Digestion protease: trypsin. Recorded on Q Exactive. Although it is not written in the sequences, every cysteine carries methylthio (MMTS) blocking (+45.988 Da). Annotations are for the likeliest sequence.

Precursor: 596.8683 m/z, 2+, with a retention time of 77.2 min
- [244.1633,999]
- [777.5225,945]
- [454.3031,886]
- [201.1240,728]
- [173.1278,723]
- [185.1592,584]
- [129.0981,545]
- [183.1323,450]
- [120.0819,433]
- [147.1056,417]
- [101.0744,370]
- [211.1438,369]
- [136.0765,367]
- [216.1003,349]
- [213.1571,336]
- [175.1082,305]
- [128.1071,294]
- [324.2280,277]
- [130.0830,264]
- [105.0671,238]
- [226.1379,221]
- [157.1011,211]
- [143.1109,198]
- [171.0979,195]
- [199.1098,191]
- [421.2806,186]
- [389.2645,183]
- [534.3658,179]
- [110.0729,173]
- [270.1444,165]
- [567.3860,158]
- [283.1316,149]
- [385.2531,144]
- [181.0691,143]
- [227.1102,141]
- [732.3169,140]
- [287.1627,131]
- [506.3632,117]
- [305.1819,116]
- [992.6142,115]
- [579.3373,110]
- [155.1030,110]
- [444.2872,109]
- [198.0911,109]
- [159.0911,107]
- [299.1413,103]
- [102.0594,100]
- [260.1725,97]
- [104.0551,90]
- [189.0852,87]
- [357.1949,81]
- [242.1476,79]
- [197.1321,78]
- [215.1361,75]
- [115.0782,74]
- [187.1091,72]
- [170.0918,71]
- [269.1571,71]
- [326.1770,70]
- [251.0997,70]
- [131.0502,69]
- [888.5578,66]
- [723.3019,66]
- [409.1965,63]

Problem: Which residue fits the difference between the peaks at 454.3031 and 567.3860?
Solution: Gap: 113.0829 | Match: leucine or isoleucine (L/I) | Residue mass: 113.0841

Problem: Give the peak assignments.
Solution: 244.1633: y2 | 777.5225: y7 | 454.3031: y4 | 201.1240: b2 | 173.1278: a2 | 324.2280: int. PLL | 421.2806: int. PLLP | 389.2645: y7^2+ | 534.3658: int. PLLPL | 270.1444: b3-H2O | 567.3860: y5 | 992.6142: y9 | 888.5578: y8-NH3

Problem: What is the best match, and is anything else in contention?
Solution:
- VTSQPLLPLPK: 0.99